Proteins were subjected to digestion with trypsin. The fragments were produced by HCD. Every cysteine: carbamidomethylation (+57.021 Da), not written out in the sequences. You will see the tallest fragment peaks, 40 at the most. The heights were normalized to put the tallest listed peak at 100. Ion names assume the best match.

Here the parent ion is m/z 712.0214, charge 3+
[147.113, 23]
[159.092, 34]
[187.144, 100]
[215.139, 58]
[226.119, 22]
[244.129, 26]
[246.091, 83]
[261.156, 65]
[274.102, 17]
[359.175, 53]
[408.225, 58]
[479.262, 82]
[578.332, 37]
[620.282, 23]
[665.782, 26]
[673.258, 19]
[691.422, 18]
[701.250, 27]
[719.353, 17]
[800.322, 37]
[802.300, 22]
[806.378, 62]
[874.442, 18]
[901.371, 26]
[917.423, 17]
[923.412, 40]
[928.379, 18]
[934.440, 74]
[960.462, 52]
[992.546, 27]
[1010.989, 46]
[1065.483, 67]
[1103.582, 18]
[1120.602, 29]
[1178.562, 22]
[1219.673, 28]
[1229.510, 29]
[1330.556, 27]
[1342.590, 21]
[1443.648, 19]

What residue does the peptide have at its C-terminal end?
Lysine [K].

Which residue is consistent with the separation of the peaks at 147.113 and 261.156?
They sit 114.043 apart, and that matches asparagine (N) (residue mass 114.043).

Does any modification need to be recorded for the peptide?
No modification to report.

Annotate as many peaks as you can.
m/z 147.113: y1
m/z 261.156: y2
m/z 408.225: y3
m/z 479.262: y4
m/z 578.332: y5
m/z 691.422: y6
m/z 992.546: y9
m/z 1120.602: y10
m/z 1219.673: y11
m/z 874.442: y15++
m/z 960.462: y17++
m/z 1010.989: y18++
m/z 215.139: b2
m/z 1443.648: b13
m/z 244.129: y2-NH3
m/z 1103.582: y10-NH3
m/z 187.144: a2
m/z 274.102: int. TGD

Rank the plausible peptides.
1) ITGDFEDHVQSVDIVAFNK: 0.99

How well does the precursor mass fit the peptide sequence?
The mass error is +2.1 ppm, as the calculated m/z is 712.0199.

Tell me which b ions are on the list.
b2 and b13.

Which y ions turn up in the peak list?
y1, y2, y3, y4, y5, y6, y9, y10, y11, y15, y17 and y18.